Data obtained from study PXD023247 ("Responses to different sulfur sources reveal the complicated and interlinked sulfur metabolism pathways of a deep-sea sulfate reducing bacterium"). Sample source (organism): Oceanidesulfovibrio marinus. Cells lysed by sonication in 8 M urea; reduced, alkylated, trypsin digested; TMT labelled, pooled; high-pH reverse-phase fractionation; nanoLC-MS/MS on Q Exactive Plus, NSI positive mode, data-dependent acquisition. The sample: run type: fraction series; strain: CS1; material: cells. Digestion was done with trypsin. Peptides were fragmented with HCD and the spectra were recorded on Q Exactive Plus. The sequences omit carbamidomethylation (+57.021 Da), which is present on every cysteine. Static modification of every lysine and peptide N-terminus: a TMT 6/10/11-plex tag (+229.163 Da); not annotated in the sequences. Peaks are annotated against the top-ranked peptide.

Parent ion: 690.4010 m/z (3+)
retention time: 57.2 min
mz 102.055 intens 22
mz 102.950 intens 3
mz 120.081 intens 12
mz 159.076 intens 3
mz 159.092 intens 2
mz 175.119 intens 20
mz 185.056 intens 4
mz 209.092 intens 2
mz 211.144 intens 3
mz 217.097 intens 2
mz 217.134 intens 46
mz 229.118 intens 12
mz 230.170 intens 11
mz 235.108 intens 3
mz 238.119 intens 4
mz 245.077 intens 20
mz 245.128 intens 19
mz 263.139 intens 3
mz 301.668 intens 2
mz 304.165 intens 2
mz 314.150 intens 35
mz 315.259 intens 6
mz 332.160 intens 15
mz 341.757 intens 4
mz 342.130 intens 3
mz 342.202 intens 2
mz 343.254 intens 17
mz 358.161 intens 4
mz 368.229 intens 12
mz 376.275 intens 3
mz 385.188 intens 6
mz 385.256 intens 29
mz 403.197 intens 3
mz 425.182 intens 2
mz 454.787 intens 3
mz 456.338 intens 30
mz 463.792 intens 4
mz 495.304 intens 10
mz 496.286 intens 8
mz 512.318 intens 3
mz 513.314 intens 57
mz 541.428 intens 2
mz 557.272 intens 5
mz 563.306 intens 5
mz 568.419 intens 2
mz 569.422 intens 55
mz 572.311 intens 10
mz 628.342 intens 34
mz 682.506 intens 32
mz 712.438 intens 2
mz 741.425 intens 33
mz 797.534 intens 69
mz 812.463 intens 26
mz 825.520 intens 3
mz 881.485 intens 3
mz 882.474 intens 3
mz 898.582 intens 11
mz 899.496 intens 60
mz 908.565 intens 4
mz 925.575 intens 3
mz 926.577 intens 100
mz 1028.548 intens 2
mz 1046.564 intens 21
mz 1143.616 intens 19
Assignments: 175.119 (y1 +R), 385.256 (y3 +PL), 513.314 (y4 +Q), 628.342 (y5 +D), 741.425 (y6 +L), 812.463 (y7 +A), 899.496 (y8 +S), 1046.564 (y9 +F), 1143.616 (y10 +P), 572.311 (y10²⁺), 343.254 (b1 +I), 456.338 (b2 +L), 569.422 (b3 +L), 682.506 (b4 +L), 797.534 (b5 +D), 926.577 (b6 +E), 368.229 (y3-NH3), 495.304 (y4-H2O), 496.286 (y4-NH3), 881.485 (y8-H2O), 882.474 (y8-NH3), 1028.548 (y9-H2O), 563.306 (y10-H2O²⁺), 908.565 (b6-H2O), 315.259 (a1), 541.428 (a3), 898.582 (a6), 159.076 (internal SA), 211.144 (internal PL), 217.097 (internal FS-H2O), 217.134 (internal PF-CO), 229.118 (internal LD), 235.108 (internal FS), 245.077 (internal DE), 245.128 (internal PF), 314.150 (internal PFS-H2O), 332.160 (internal PFS), 342.130 (internal DEP), 342.202 (internal LLD), 358.161 (internal LDE), 403.197 (internal PFSA), 102.055 (Imm-E), 120.081 (Imm-F), 230.170 (cleaved tag)
Ranked matches:
  ILLLDEPFSALDQPLR - 0.99
Modified residues: only the fixed ones; Calculated monoisotopic mass: 2068.1771 Da; Backbone bonds with an ion: 14 of 15; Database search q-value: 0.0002; Protein match: ABC transporter ATP-binding protein (DQK91_11300, A0A6P1ZG60); Protein's organism: Oceanidesulfovibrio marinus; Order not shown by the fragments: P14-L15